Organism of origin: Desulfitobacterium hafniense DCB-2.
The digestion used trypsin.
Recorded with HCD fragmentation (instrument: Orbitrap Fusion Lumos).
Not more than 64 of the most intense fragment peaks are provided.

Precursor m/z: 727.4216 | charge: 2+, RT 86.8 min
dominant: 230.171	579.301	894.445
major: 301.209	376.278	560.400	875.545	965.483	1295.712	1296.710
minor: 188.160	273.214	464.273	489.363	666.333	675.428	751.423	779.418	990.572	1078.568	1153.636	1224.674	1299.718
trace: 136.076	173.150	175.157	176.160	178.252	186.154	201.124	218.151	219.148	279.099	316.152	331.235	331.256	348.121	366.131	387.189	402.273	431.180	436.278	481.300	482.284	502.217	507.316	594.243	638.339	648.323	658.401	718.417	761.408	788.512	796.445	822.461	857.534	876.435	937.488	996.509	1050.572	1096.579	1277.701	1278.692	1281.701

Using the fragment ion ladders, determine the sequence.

Charge 2+ and m/z 727.4216 put the neutral mass of the precursor at 1452.829 Da.

y series read C-terminus first; origin at water plus a proton (19.018):
y1 376.278: +357.260 = K(+229.16)
y2 489.363: +113.085 = L/I
y3 560.400: +71.037 = A
y4 675.428: +115.028 = D
y5 788.512: +113.084 = L/I
y6 875.545: +87.033 = S
y7 990.572: +115.027 = D
y8 1153.636: +163.064 = Y
Gap between the last y ion and the whole peptide (MH+): 300.20 = A with the terminal +229.16

From the N-terminus, the b series, with one proton (1.007) as its origin:
b1 301.209: +300.202 = A with the terminal +229.16
b2 464.273: +163.064 = Y
b3 579.301: +115.028 = D
b4 666.333: +87.032 = S
b5 779.418: +113.085 = L/I
b6 894.445: +115.027 = D
b7 965.483: +71.038 = A
b8 1078.568: +113.085 = L/I
Step from the final b ion to the whole peptide (MH+ - H2O): 357.26 = K(+229.16)

This spectrum was matched to (tmt)-AYDSLDALK(tmt), which has a computed mass of 1452.823 Da. The mass differences alone cannot distinguish L from I.

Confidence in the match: 0.99
Annotated peaks: 894.445 = b6+, 230.171 = whole tag, 579.301 = b3+, 560.400 = y3+, 376.278 = y1+, 965.483 = b7+, 301.209 = b1+, 875.545 = y6+, 666.333 = b4+, 273.214 = a1+, 489.363 = y2+, 675.428 = y4+, 1078.568 = b8+, 464.273 = b2+, 1153.636 = y8+, 779.418 = b5+, 990.572 = y7+, 751.423 = a5+, 436.278 = a2+, 788.512 = y5+, 718.417 = precursor-H2O++, 638.339 = a4+, 1050.572 = a8+, 937.488 = a7+, 136.076 = Imm-Y, 648.323 = b4-H2O+, 316.152 = DSL internal, 279.099 = YD internal, 876.435 = b6-H2O+, 761.408 = b5-H2O+, 366.131 = YDS internal, 201.124 = SL internal, 387.189 = SLDA internal, 348.121 = YDS-H2O internal, 431.180 = DSLD internal, 857.534 = y6-H2O+, 658.401 = y4-NH3+